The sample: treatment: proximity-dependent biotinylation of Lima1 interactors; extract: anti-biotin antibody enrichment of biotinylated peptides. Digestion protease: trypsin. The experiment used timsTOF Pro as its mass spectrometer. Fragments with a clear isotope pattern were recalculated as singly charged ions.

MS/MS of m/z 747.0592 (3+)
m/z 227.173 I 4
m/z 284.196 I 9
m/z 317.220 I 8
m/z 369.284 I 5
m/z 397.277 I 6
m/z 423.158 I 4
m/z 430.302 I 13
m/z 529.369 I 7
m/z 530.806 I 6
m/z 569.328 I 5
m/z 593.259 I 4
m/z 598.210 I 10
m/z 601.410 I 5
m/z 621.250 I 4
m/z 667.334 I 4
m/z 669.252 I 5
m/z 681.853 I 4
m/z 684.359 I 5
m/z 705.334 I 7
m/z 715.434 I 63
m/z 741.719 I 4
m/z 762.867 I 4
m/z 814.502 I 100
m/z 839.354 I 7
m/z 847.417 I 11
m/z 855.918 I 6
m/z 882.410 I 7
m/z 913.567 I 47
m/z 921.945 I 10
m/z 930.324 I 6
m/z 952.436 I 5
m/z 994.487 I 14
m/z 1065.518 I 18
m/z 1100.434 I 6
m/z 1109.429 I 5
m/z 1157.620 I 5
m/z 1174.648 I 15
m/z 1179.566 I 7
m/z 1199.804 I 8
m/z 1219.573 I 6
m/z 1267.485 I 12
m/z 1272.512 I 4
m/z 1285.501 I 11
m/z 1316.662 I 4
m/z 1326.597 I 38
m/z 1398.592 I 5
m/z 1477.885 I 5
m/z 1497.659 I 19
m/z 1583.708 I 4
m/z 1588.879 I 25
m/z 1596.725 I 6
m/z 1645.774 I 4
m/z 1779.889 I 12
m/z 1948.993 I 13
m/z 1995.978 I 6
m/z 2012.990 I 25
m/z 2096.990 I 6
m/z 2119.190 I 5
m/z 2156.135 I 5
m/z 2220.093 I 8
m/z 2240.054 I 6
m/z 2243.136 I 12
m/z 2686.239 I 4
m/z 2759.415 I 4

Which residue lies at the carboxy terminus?
Lysine, K.

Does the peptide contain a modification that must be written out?
Yes. Mods: deamidation on N5 and oxidation on M12.

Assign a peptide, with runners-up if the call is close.
IIGIN[Deamidated]GDYFANM[Oxidation]VVDAVLAVK
Probability correct: 95%

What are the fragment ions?
227.173 b2, 284.196 b3, 317.220 y3, 369.284 a4, 397.277 b4, 430.302 y4, 529.369 y5, 530.806 y10(2+), 569.328 b6, 667.334 b7-NH3, 684.359 b7, 715.434 y7, 814.502 y8, 847.417 b8, 855.918 y16-NH3(2+), 913.567 y9, 921.945 y17(2+), 994.487 b9, 1065.518 b10, 1157.620 y11-NH3, 1174.648 y11, 1179.566 b11, 1326.597 b12, 1948.993 y19-CH4SO, 1995.978 y19-NH3, 2012.990 y19

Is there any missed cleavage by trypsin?
No site was missed.